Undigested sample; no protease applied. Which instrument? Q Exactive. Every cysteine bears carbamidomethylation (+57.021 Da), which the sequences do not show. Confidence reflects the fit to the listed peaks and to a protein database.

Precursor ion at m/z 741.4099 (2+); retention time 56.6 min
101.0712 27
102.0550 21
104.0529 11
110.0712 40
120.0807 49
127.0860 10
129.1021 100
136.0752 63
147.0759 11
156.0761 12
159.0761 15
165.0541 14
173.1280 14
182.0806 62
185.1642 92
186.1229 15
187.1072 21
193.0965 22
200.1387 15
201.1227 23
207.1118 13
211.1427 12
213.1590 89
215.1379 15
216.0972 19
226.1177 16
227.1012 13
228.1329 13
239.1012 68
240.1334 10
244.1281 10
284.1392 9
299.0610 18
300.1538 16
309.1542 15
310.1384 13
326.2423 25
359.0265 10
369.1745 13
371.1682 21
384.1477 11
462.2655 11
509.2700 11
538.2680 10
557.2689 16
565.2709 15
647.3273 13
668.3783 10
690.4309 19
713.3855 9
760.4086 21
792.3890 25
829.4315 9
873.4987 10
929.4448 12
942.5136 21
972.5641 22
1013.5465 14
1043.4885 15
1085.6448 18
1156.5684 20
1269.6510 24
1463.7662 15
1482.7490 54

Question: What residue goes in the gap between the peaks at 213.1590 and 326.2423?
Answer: The interval measures 113.0833 and matches leucine or isoleucine (L/I), residue mass 113.0841.

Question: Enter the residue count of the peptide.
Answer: 14 residues in total.

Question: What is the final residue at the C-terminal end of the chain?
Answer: It is tyrosine (Y).

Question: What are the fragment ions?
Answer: 182.0806 = y1, 239.1012 = y2, 310.1384 = y3, 792.3890 = y8, 929.4448 = y9, 1043.4885 = y10, 1156.5684 = y11, 1269.6510 = y12, 213.1590 = b2, 326.2423 = b3, 690.4309 = b6, 972.5641 = b9, 1085.6448 = b10, 185.1642 = a2, 159.0761 = int SA, 173.1280 = int IS-CO, 200.1387 = int LN-CO, 201.1227 = int IS, 216.0972 = int SAG, 228.1329 = int LN, 101.0712 = Q immonium, 110.0712 = H immonium, 136.0752 = Y immonium

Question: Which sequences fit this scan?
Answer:
- VIILNHPGQISAGY	secure